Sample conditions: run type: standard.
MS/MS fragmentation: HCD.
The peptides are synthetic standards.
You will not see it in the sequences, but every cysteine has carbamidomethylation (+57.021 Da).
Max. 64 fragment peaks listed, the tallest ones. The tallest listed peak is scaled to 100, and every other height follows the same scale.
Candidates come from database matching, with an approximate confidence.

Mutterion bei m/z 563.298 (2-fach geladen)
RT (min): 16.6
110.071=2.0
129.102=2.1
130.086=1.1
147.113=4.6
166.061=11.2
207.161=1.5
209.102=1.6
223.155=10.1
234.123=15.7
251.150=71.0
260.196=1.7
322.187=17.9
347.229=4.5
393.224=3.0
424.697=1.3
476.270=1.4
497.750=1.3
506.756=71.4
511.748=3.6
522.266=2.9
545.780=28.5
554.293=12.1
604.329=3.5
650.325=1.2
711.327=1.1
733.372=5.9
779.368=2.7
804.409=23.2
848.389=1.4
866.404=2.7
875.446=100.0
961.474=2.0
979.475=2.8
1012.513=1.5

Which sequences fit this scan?
1) LHAAEQESLK (confidence 0.99)

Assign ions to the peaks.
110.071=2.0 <immonium H>
129.102=2.1 <y1-H2O>
130.086=1.1 <y1-NH3>
147.113=4.6 <y1>
166.061=11.2 <?>
207.161=1.5 <?>
209.102=1.6 <int. HA>
223.155=10.1 <a2>
234.123=15.7 <?>
251.150=71.0 <b2>
260.196=1.7 <y2>
322.187=17.9 <b3>
347.229=4.5 <y3>
393.224=3.0 <b4>
424.697=1.3 <b8-H2O²⁺>
476.270=1.4 <y4>
497.750=1.3 <y9-H2O²⁺>
506.756=71.4 <y9²⁺>
511.748=3.6 <?>
522.266=2.9 <b5>
545.780=28.5 <?>
554.293=12.1 <prec-H2O²⁺>
604.329=3.5 <y5>
650.325=1.2 <b6>
711.327=1.1 <?>
733.372=5.9 <y6>
779.368=2.7 <b7>
804.409=23.2 <y7>
848.389=1.4 <b8-H2O>
866.404=2.7 <b8>
875.446=100.0 <y8>
961.474=2.0 <b9-H2O>
979.475=2.8 <b9>
1012.513=1.5 <y9>

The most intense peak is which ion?
The annotation at m/z 875.446 is y8, which stands for the last 8 residues (AAEQESLK), charge 1+.

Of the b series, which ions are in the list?
b2, b3, b4, b5, b6, b7, b8 and b9.

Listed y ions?
y1, y2, y3, y4, y5, y6, y7, y8 and y9.

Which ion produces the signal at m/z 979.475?
m/z 979.475, ion b9, the first 9 residues (LHAAEQESL), charge 1+.